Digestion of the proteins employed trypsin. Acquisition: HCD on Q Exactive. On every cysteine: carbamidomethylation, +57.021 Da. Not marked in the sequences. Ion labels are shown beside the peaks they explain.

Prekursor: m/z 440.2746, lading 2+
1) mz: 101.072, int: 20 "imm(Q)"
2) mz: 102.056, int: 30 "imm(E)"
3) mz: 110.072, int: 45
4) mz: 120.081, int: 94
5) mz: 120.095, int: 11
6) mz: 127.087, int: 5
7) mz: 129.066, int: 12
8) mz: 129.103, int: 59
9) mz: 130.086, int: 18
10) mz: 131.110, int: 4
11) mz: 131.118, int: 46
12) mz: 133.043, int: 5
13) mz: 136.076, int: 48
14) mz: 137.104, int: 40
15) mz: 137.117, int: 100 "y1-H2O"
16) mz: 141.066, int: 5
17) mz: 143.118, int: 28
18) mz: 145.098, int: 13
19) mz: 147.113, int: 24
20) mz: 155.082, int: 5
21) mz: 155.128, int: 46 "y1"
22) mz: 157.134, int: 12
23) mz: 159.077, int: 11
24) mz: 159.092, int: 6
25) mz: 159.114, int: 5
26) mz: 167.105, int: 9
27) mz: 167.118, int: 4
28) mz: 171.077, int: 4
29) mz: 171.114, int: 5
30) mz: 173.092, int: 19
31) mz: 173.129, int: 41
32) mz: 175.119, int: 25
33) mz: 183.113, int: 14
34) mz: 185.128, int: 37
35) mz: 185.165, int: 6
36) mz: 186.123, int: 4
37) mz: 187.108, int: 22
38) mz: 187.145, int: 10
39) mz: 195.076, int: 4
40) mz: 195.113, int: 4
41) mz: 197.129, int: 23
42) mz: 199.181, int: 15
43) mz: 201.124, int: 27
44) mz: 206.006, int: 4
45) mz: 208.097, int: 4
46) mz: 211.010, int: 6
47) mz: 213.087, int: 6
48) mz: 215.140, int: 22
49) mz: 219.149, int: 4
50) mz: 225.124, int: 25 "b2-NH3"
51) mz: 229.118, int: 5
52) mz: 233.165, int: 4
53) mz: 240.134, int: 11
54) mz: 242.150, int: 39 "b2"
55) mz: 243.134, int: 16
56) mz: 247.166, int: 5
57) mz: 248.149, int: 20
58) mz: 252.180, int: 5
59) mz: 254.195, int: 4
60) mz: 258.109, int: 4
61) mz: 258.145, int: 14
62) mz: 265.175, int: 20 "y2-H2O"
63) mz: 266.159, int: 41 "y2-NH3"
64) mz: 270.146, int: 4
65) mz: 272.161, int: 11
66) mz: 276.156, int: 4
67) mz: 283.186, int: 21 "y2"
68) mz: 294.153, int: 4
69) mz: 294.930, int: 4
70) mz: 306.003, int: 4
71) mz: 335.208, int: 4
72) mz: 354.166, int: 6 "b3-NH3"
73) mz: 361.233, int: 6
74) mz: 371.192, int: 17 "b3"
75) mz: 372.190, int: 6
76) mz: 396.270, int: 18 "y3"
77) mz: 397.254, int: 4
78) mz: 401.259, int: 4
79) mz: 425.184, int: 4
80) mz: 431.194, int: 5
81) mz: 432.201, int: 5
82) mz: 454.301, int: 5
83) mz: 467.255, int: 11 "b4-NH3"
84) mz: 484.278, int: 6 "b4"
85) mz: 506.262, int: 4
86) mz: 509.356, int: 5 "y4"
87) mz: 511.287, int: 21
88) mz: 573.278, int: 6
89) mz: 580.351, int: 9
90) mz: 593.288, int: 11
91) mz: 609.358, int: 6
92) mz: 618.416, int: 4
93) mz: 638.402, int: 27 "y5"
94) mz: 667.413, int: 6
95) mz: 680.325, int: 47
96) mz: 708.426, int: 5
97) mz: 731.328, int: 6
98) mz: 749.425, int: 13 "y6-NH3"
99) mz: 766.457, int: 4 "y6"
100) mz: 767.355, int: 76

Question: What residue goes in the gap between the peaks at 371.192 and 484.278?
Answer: Gap: 113.086 | Match: leucine or isoleucine (L/I) | Residue mass: 113.084

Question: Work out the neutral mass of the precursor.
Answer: 878.535 Da, i.e. (m/z − 1.00728) × 2.

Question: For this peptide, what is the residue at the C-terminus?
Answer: K, that is, lysine.

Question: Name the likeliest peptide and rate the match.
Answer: LQELIQK[Label:13C(6)15N(2)]
Estimated probability: 0.99

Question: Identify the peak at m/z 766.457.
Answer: The signal at m/z 766.457 corresponds to y6, namely the last 6 residues (QELIQK), charge 1+.

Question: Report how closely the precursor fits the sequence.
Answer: The computed m/z is 440.2731; the error is therefore +3.4 ppm.

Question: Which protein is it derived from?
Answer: Importin-5 (IPO5, O00410, Homo sapiens), residues 497 to 503.